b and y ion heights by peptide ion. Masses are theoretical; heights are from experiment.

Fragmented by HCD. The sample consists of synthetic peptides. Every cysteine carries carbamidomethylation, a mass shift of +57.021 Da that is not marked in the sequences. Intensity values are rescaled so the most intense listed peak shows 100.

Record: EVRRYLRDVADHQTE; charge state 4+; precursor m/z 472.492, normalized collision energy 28
148.06 20 y1+
249.11 31 y2+
363.54 8 b8+++
377.17 2 y3+
458.58 78 b11+++
504.27 100 b12+++
544.80 4 b8++
546.95 41 b13+++
580.64 6 b14+++
586.64 2 y14+++
687.37 22 b11++
755.90 10 b12++

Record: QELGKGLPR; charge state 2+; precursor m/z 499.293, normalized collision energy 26
258.11 44 b2+
272.17 33 y2+
314.20 22 y6++
370.74 44 y7++
371.19 22 b3+
435.26 11 y8++
442.28 100 y4+
570.37 22 y5+
627.39 78 y6+
740.48 89 y7+

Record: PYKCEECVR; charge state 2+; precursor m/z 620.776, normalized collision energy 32
175.12 22 y1+
261.12 37 b2+
434.22 12 y3+
490.72 52 y7++
563.26 19 y4+
572.25 51 y8++
692.30 35 y5+
852.33 100 y6+
980.43 69 y7+
1143.49 22 y8+

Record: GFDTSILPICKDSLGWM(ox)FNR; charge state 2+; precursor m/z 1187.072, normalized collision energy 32
175.12 12 y1+
320.12 15 b3+
421.17 23 b4+
508.20 38 b5+
583.27 12 y4+
621.29 50 b6+
734.37 27 b7+
769.35 4 y5+
820.39 100 y13++
826.37 27 y6+
831.42 8 b8+
876.93 54 y14++
933.47 4 y15++
976.99 12 y16++
1026.48 42 y8+
1027.51 38 y17++
1085.03 4 y18++
1141.51 23 y9+
1269.60 12 y10+
1347.66 15 b12+
1429.64 19 y11+
1547.78 4 b14+
1639.77 73 y13+
1752.86 12 y14+

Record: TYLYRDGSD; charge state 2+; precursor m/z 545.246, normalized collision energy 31
134.04 3 y1+
221.08 2 y2+
265.12 35 b2+
378.20 4 b3+
413.19 3 y7++
494.72 1 y8++
549.23 9 y5+
697.37 1 b5+
712.29 46 y6+
825.37 100 y7+
869.42 2 b7+
956.45 1 b8+
988.44 6 y8+

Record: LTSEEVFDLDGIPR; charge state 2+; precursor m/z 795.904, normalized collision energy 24
175.12 2 y1+
215.14 21 b2+
272.17 80 y2+
302.17 2 b3+
385.26 5 y3+
431.21 8 b4+
442.28 27 y4+
557.30 24 y5+
560.26 18 b5+
580.80 1 y10++
645.32 1 y11++
659.32 20 b6+
670.39 20 y6+
688.84 4 y12++
739.36 3 y13++
785.42 44 y7+
806.39 6 b7+
921.42 6 b8+
932.48 100 y8+
1031.55 40 y9+
1034.50 3 b9+
1149.53 3 b10+
1160.59 24 y10+
1206.55 4 b11+
1289.64 8 y11+
1319.64 5 b12+
1376.67 24 y12+
1477.72 2 y13+

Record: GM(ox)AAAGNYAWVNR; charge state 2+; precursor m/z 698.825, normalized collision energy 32
175.12 12 y1+
205.06 64 b2+
276.10 70 b3+
289.16 20 y2+
347.14 22 b4+
388.23 25 y3+
418.18 7 b5+
475.20 2 b6+
574.31 31 y4+
645.35 37 y5+
752.30 2 b8+
808.41 26 y6+
922.45 18 y7+
979.47 100 y8+
1050.51 96 y9+
1121.55 49 y10+
1192.59 46 y11+

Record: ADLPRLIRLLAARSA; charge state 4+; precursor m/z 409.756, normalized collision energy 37
177.09 11 y2+
187.07 10 b2+
333.19 5 y3+
387.92 3 b10+++
404.23 17 y4+
413.94 5 y11+++
446.29 64 y12+++
475.26 39 y5+
483.98 100 y13+++
485.81 6 y9++
516.32 9 b14+++
522.33 60 y14+++
542.35 21 y10++
581.38 12 b10++
588.35 25 y6+
616.90 12 b11++
620.40 5 y11++
668.93 4 y12++
701.43 19 y7+
725.47 2 y13++

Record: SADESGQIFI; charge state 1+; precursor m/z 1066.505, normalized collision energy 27
159.08 2 b2+
274.10 12 b3+
279.17 9 y2+
392.25 4 y3+
403.15 27 b4+
490.18 22 b5+
520.31 5 y4+
547.20 14 b6+
577.33 1 y5+
664.37 3 y6+
675.26 100 b7+
788.34 95 b8+
935.41 18 b9+

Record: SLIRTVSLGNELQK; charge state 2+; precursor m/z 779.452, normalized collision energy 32
147.11 19 y1+
201.12 8 b2+
275.17 21 y2+
314.21 2 b3+
388.26 16 y3+
464.28 2 b9++
470.31 8 b4+
517.30 3 y4+
521.31 6 b10++
571.36 3 b5+
585.83 23 b11++
631.34 2 y5+
670.42 17 b6+
679.39 2 y12++
688.36 12 y6+
757.46 15 b7+
801.45 3 y7+
870.54 28 b8+
888.48 9 y8+
927.56 22 b9+
987.55 2 y9+
1041.61 28 b10+
1088.59 3 y10+
1170.65 100 b11+
1283.73 50 b12+
1411.79 25 b13+

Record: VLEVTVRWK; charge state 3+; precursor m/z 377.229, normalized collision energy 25
147.11 5 y1+
213.16 17 b2+
333.19 4 y2+
342.20 4 b3+
345.21 13 y5++
394.74 29 y6++
459.26 82 y7++
489.29 11 y3+
515.81 100 y8++
588.36 15 y4+
689.41 64 y5+
788.48 38 y6+
917.52 9 y7+

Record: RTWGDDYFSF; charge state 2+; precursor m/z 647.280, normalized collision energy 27
166.09 54 y1+
253.12 83 y2+
258.16 3 b2+
366.16 1 b6++
400.19 5 y3+
444.24 3 b3+
447.69 4 b7++
501.26 1 b4+
521.22 3 b8++
564.74 12 b9++
616.28 7 b5+
731.31 39 b6+
894.37 91 b7+
1041.44 100 b8+
1128.47 32 b9+